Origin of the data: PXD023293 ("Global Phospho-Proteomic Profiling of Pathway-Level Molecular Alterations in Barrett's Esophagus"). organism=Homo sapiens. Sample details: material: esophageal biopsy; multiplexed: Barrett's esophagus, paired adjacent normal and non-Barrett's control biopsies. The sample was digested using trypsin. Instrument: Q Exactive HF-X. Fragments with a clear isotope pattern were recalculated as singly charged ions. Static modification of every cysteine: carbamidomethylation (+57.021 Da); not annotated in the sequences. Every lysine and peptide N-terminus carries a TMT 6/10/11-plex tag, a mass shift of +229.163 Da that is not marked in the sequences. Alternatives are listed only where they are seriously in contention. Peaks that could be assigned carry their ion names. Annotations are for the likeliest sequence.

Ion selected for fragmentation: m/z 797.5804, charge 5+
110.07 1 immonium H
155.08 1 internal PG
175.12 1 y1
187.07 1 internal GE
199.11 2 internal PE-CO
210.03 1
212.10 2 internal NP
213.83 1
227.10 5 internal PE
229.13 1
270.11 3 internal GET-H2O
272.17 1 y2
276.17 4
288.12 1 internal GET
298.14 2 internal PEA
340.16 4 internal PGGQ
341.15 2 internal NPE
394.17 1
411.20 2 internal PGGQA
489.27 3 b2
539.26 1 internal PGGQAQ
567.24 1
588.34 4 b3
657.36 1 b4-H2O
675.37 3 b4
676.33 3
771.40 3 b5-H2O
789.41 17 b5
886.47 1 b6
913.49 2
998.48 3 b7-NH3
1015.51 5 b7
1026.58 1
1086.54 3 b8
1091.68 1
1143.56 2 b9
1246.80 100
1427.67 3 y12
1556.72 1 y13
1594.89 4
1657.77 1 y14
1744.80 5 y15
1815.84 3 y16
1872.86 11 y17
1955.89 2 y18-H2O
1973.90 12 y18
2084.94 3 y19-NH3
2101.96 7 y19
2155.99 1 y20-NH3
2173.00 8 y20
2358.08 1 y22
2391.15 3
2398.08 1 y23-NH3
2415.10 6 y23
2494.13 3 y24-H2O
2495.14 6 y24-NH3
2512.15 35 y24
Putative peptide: MQVSNPEAGETVPGGQAQTGASTESGRQEWSSTHPR - 99%
Modifications: only the fixed ones | Elemental formula: C161[13C]4H260N51[15N]O61S | Calculated mass: 3982.8667 Da | Precursor error: -0.3 ppm | From protein: Cornulin (CRNN, Q9UBG3) | Residues: 388-423 | Specificity: one end was not made by the enzyme | Stretches of unproven order: M1-Q2, E10-V12, G15-Q16, S25-H34